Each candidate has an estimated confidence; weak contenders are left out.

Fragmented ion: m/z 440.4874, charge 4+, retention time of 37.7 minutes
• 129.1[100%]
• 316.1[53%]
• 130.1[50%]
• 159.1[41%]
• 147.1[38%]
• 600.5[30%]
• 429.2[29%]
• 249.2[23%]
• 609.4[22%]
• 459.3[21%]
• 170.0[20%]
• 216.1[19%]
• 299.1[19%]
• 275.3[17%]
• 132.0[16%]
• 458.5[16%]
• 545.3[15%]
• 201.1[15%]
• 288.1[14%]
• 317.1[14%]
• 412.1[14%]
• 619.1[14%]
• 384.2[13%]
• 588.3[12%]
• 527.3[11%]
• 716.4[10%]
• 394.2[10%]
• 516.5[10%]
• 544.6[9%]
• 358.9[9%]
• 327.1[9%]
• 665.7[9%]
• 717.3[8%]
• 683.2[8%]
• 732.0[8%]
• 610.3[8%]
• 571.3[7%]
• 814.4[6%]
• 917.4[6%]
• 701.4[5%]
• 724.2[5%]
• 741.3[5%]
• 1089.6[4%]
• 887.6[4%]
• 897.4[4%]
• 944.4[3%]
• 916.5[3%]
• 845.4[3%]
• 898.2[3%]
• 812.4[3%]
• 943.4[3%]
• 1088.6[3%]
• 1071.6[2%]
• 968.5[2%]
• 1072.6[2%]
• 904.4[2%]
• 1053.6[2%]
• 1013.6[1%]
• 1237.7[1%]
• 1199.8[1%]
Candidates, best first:
  WELIEGDAEKEALKK 99%
Mods: none | Calculated monoisotopic mass: 1757.9200 Da | Share of listed intensity explained: 57% | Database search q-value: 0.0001 | Measured neutral mass: 1757.920 Da | Stretches of unproven order: W1-E2, A12-L13
Assigned peaks: 129.1 y1-H2O | 147.1 y1 | 159.1 imm. W | 275.3 y2 | 288.1 a2 | 299.1 b2-NH3 | 316.1 b2 | 358.9 y6++ | 429.2 b3 | 459.3 y4 | 516.5 y9++ | 544.6 y10++ | 571.3 y5-NH3 | 588.3 y5 | 600.5 y11-H2O++ | 609.4 y11++ | 665.7 y12++ | 716.4 y6 | 845.4 y7 | 916.5 y8 | 1071.6 y10-NH3 | 1072.6 y10-NH3 M+1 | 1088.6 y10

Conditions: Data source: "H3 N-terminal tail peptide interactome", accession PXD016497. Species: Xenopus laevis. Experimental condition: material: egg extract; extract: biotinylated H3.3 N-terminal tail peptide pull-down, streptavidin beads. Protease: trypsin. Acquisition details: instrument Orbitrap Fusion, fragmentation HCD. Fragments were measured at unit resolution, so match them within 0.5 m/z.